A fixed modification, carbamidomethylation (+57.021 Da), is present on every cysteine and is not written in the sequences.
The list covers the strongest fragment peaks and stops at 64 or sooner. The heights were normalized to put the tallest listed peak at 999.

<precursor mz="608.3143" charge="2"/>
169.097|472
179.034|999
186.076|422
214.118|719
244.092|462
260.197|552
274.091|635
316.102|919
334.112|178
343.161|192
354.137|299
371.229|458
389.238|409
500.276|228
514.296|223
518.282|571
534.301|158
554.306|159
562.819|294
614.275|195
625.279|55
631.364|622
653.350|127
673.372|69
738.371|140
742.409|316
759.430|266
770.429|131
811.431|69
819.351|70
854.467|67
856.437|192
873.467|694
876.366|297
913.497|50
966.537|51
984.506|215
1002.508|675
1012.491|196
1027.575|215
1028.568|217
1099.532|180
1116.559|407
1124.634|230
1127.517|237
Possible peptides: {"VNENQLEELK": "99%"}
Mods: none | Molecular formula: C51H86N14O20 | Precursor mass error: -0.2 ppm | Share of listed intensity explained: 48% | From protein: Complement C1q-like protein 4 (C1QL4, B9EPU5) | Location: 77-86 | Residues whose order the peaks leave open: L9-K10
Ion assignments:
169.097|472 = unassigned
179.034|999 = unassigned
186.076|422 = unassigned
214.118|719 = b2
244.092|462 = int. NE
260.197|552 = y2
274.091|635 = unassigned
316.102|919 = unassigned
334.112|178 = unassigned
343.161|192 = b3
354.137|299 = unassigned
371.229|458 = y3-H2O
389.238|409 = y3
500.276|228 = y4-H2O
514.296|223 = unassigned
518.282|571 = y4
534.301|158 = unassigned
554.306|159 = unassigned
562.819|294 = unassigned
614.275|195 = unassigned
625.279|55 = unassigned
631.364|622 = y5
653.350|127 = unassigned
673.372|69 = unassigned
738.371|140 = unassigned
742.409|316 = unassigned
759.430|266 = y6
770.429|131 = unassigned
811.431|69 = unassigned
819.351|70 = unassigned
854.467|67 = unassigned
856.437|192 = y7-NH3
873.467|694 = y7
876.366|297 = unassigned
913.497|50 = unassigned
966.537|51 = unassigned
984.506|215 = y8-H2O
1002.508|675 = y8
1012.491|196 = unassigned
1027.575|215 = unassigned
1028.568|217 = unassigned
1099.532|180 = y9-NH3
1116.559|407 = y9
1124.634|230 = unassigned
1127.517|237 = unassigned

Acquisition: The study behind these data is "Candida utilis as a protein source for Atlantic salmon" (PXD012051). The sample analysed here came from Salmo salar. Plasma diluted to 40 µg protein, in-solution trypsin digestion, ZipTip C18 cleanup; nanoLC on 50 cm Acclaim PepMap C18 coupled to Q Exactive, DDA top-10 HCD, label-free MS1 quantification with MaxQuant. The sample was digested using trypsin. MS/MS acquired on Q Exactive.